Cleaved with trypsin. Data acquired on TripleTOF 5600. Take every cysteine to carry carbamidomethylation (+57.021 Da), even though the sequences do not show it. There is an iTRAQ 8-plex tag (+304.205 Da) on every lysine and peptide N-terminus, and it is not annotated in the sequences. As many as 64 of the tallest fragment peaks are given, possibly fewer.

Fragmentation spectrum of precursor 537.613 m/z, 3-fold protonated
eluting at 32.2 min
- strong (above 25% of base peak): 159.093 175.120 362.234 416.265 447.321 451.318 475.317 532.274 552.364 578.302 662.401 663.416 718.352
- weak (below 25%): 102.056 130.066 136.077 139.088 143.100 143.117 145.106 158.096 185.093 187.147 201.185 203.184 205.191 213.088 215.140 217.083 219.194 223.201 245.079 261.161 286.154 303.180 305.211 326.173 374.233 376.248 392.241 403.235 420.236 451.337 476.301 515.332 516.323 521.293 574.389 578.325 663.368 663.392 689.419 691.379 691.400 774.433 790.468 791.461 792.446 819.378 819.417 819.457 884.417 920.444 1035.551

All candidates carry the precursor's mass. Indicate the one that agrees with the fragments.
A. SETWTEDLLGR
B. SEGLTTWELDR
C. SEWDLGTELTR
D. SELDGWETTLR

SEGLTTWELDR, choice B.

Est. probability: 0.99
Assignments: [(175.120, "y(1)"), (578.302, "b(3)"), (532.274, "y(4)"), (718.352, "y(5)"), (159.093, "immonium W"), (392.241, "b(1)"), (403.235, "y(3)"), (774.433, "b(5)-18"), (521.293, "b(2)"), (920.444, "y(7)"), (792.446, "b(5)"), (691.400, "b(4)"), (102.056, "immonium E")]